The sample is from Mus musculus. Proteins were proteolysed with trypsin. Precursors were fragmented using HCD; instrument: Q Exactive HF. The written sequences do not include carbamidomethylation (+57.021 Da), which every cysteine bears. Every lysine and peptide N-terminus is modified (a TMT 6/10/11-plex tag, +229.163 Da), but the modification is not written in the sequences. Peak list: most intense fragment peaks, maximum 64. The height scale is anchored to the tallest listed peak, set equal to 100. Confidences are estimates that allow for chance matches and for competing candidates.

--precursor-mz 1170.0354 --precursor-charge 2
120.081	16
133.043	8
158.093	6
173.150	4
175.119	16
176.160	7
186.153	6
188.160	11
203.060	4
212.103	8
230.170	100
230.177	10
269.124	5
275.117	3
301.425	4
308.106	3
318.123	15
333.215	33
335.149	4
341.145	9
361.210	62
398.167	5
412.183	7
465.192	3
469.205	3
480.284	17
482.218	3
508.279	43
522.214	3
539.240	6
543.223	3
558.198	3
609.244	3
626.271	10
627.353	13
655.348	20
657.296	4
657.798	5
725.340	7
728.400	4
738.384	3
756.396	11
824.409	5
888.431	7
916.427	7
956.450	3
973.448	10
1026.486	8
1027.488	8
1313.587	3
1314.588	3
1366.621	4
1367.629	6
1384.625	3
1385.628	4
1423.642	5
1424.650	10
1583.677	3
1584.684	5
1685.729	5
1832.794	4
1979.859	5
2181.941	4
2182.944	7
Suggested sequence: MFFTCGPNEAMVVSGFCR
Estimated probability: 99%
Mods: only the fixed ones | Chemical formula: C99[13C]4H156N25[15N]O28S4 | Monoisotopic mass: 2338.0570 Da | Precursor error: -0.3 ppm | Share of listed intensity explained: 84% | Cleavages seen: 15 of 17 | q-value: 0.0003
What each peak is: 120.081 Imm-F, 133.043 Imm-C(cam), 158.093 y1-NH3, 175.119 y1, 212.103 int. PN, 230.170 intact tag, 269.124 int. GPN, 308.106 int. FC, 318.123 y2-NH3, 333.215 a1, 335.149 y2, 341.145 int. PNE, 361.210 b1, 398.167 int. GPNE, 412.183 int. PNEA, 465.192 y3-NH3, 480.284 a2, 482.218 y3, 508.279 b2, 522.214 y4-NH3, 539.240 y4, 543.223 int. PNEAM, 609.244 y5-NH3, 626.271 y5, 627.353 a3, 655.348 b3, 725.340 y6, 728.400 a4, 738.384 b4-H2O, 756.396 b4, 824.409 y7, 888.431 a5, 916.427 b5, 973.448 b6, 1026.486 y9, 1027.488 y9 isotope, 1313.587 b9, 1314.588 b9 isotope, 1366.621 y12, 1367.629 y12 isotope, 1384.625 b10, 1385.628 b10 isotope, 1423.642 y13, 1583.677 y14, 1584.684 y14 isotope